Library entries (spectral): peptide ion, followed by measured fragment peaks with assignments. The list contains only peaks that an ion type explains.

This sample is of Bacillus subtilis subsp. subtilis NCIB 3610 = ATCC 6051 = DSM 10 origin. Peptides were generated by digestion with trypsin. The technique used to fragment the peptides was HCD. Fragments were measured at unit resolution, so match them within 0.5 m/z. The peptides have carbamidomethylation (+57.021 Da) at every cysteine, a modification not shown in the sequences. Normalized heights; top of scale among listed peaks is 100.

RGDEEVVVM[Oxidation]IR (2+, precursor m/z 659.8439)
-----
(214.16 11) "b2"
(301.14 100) "a3"
(329.19 18) "b3"
(441.22 4) "b4-NH3"
(587.20 5) "b5"
(686.39 6) "b6"
(785.38 13) "b7"
(884.37 8) "b8"
-----
Certainty: 0.99

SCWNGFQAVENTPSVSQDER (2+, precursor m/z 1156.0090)
-----
(248.11 39) "b2"
(304.16 73) "y2"
(419.04 11) "y3"
(434.04 12) "b3"
(547.23 20) "y4"
(588.10 12) "b5-NH3"
(616.19 13) "y5-H2O"
(634.10 75) "y5"
(635.16 25) "y5 13C"
(733.18 11) "y6"
(735.16 17) "b6-NH3"
(752.23 18) "b6"
(917.30 100) "y8"
(951.31 14) "b8"
(1018.38 25) "y9"
(1132.48 39) "y10"
(1133.59 30) "y10 13C"
-----
Certainty: 0.99

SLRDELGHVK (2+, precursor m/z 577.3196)
-----
(228.15 5) "y2-H2O"
(246.21 31) "y2"
(357.20 6) "b3"
(383.31 8) "y3"
(440.10 6) "y4"
(454.81 100) "b8++"
(472.26 10) "b4"
(504.35 20) "b9++"
(553.39 7) "y5"
(568.23 13) "precursor-H2O++"
(601.13 13) "b5"
(714.25 12) "b6"
(771.29 76) "b7"
(772.31 20) "b7 13C"
(891.40 6) "b8-NH3"
(908.35 37) "b8"
(909.32 14) "b8 13C"
(1007.57 6) "b9"
-----
Certainty: 0.99

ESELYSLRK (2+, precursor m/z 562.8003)
-----
(217.15 15) "b2"
(286.16 4) "y2-NH3"
(303.22 8) "y2"
(328.22 34) "b3-H2O"
(346.12 23) "b3"
(390.40 12) "y6++"
(399.27 2) "y3-NH3"
(416.29 11) "y3"
(441.11 10) "b4-H2O"
(442.24 3) "b4-H2O 13C"
(446.01 15) "y7-H2O++"
(454.89 9) "y7++"
(459.18 4) "b4"
(485.29 4) "y4-H2O"
(486.30 6) "y4-NH3"
(498.42 14) "y8++"
(503.22 73) "y4"
(504.21 12) "y4 13C"
(553.91 44) "precursor-H2O++"
(648.26 5) "y5-H2O"
(649.27 8) "y5-NH3"
(666.29 100) "y5"
(667.24 29) "y5 13C"
(762.34 5) "y6-NH3"
(779.41 44) "y6"
(780.50 16) "y6 13C"
(890.46 3) "y7-H2O"
(908.42 20) "y7"
(909.45 8) "y7 13C"
(995.49 6) "y8"
(996.49 4) "y8 13C"
-----
Certainty: 0.99